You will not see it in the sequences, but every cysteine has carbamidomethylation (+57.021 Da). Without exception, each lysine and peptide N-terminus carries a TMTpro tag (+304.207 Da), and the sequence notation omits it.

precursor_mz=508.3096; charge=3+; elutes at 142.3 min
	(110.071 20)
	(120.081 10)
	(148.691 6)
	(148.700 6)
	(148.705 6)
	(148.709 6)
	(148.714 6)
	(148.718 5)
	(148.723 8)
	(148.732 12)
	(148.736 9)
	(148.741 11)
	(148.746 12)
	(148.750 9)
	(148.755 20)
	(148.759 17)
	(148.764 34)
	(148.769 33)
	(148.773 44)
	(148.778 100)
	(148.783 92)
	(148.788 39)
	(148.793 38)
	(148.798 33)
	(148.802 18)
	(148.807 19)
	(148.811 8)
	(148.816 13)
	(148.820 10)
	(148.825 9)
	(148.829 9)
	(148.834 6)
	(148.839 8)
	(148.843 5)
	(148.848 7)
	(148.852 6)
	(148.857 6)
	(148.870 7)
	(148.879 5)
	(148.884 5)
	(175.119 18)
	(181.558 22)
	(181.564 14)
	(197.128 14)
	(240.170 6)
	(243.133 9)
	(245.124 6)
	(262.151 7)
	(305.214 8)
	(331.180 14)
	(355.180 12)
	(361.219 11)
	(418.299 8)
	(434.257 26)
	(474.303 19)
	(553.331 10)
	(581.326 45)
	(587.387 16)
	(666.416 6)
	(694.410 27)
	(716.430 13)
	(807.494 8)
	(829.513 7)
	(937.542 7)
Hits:
- EFLLELLVSR | 0.99
Mods: only the fixed ones | Theoretical neutral mass: 1521.9091 Da | Cleavages seen: 9 of 9 | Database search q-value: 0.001 | Measured neutral mass: 1521.907 Da
Ion assignments: imm. F (120.08); y(1) (175.12); y(2)-NH3 (245.12); y(2) (262.15); cleaved tag (305.21); y(3) (361.22); b(1) (434.26); y(4) (474.30); a(2) (553.33); b(2) (581.33); y(5) (587.39); a(3) (666.42); b(3) (694.41); y(6) (716.43); b(4) (807.49); y(7) (829.51)

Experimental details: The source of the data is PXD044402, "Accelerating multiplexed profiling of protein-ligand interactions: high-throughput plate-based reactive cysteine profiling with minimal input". Sample origin: Homo sapiens. The study develops a plate-based, low-input, 18-plex TMT reactive cysteine profiling platform and uses it to screen electrophile libraries and covalent drugs for cysteine engagement in native human cell proteomes. Compound-treated lysates are labelled with a desthiobiotin iodoacetamide probe, multiplexed with TMT, enriched on streptavidin and analysed by LC-MS/MS. Sample conditions: strain: HEK293T; material: cell lysate; extract: DBIA-labelled cysteine peptides, streptavidin enrichment. Proteolysis: trypsin. Instrument = Orbitrap Eclipse; fragmentation = HCD.